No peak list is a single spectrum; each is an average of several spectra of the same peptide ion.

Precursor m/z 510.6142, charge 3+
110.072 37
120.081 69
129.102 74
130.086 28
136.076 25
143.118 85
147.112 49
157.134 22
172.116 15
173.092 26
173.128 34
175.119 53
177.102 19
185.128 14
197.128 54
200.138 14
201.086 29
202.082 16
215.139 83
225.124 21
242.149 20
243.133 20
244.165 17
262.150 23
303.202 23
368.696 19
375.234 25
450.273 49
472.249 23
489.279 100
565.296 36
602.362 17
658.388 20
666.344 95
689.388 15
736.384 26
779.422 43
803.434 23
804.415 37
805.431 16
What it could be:
- VALGLNSAN(deam)SINISR - 50%
- VALGLN(deam)SANSINISR - 45%
The site of the modification is ambiguous.
Protein match: Threonine synthase (thrC, P00934)
Location: 204-218
Species: Escherichia coli
Assigned peaks for the first candidate:
y4: 489.279
a2: 143.118
y1: 175.119
y7: 804.415
y3: 375.234
y2: 262.150
y4-NH3: 472.249
internal ALG: 242.149
y5: 602.362
y7 iso1: 805.431
y6: 689.388

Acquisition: The sample is from Escherichia coli. Frag. method: HCD.